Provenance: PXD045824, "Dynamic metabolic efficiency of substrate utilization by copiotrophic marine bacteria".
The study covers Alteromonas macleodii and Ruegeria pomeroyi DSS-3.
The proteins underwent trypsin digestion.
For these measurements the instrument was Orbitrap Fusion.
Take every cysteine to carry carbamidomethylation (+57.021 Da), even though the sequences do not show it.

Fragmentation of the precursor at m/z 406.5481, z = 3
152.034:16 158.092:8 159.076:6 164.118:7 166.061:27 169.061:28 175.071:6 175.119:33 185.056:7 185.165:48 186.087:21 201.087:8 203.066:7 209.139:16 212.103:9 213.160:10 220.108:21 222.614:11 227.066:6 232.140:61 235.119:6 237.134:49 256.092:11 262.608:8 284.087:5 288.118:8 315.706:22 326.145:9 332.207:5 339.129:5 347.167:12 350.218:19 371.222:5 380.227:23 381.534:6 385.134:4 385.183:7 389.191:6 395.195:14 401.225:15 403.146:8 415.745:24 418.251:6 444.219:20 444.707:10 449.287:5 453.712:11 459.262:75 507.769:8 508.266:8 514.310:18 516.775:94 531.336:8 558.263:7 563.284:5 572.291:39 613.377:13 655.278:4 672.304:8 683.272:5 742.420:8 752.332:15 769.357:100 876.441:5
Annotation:
m/z 769.357: y(7)
m/z 232.140: y(2)
m/z 185.165: a(2)
m/z 175.119: y(1)
m/z 444.219: y(4)
m/z 350.218: internal IVH
m/z 752.332: y(7)-NH3
m/z 347.167: y(3)
m/z 453.712: y(8) 2+
m/z 222.614: y(4) 2+
m/z 213.160: b(2)
m/z 444.707: y(8)-H2O 2+
m/z 326.145: internal PNN
m/z 158.092: y(1)-NH3
m/z 672.304: y(6)
m/z 385.183: y(7) 2+
m/z 558.263: y(5)
m/z 449.287: b(4)
m/z 655.278: y(6)-NH3
Possible sequences:
* VIVHPNNPDGR, probability 90%
* GQDSAEVISRR, probability 5%
More than one peptide fits the precursor and some of the fragments.
PTMs: none | Elemental formula: C52H84N18O16 | Explained intensity: 36% | Bond coverage: 9 of 10 | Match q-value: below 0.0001 | Stretches of unproven order: V1-I2